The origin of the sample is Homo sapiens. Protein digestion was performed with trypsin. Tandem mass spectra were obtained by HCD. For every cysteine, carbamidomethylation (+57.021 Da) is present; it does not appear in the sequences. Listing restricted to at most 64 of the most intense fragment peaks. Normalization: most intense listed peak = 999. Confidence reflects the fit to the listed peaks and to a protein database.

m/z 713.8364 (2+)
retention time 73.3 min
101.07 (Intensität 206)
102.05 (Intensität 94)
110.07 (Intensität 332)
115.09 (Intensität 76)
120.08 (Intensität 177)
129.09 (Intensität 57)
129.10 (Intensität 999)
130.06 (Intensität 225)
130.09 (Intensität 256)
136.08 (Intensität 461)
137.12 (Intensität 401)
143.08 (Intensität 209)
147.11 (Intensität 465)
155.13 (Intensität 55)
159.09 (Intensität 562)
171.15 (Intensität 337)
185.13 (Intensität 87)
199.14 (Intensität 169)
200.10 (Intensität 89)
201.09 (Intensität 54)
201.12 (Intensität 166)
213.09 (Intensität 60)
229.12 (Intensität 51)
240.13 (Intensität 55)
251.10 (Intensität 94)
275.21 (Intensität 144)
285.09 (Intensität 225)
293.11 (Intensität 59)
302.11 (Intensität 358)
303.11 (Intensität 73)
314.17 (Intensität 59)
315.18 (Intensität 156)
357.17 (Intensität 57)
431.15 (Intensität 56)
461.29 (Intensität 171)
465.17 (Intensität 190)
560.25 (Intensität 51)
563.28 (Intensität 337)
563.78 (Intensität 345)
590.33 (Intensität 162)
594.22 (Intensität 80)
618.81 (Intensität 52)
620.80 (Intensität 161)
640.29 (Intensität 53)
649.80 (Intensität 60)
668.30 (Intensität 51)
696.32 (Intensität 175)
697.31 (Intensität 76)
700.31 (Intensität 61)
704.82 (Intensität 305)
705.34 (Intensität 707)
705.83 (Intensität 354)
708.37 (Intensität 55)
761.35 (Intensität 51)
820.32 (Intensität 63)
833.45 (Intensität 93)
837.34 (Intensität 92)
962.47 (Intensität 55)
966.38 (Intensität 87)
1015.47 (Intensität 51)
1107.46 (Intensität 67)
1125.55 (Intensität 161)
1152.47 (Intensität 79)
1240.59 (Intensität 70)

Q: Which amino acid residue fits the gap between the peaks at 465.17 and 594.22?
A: The distance between the peaks is 129.05, which fits the residue mass of glutamate (E), 129.04.

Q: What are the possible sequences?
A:
- WDYEKN(deam)EWKK	confident, 99%

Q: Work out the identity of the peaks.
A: y1 (147.11) | y2 (275.21) | y3 (461.29) | y4 (590.33) | y6 (833.45) | y8 (1125.55) | y8(2+) (563.28) | y9 (1240.59) | y9(2+) (620.80) | b2 (302.11) | b3 (465.17) | b4 (594.22) | b6 (837.34) | b7 (966.38) | b8 (1152.47) | y1-H2O (129.10) | y1-NH3 (130.09) | b6-NH3 (820.32) | parent-H2O(2+) (704.82) | int(N(deam)EW) (431.15) | imm E (102.05) | imm Y (136.08) | imm W (159.09) | y8(2+) 13C (563.78)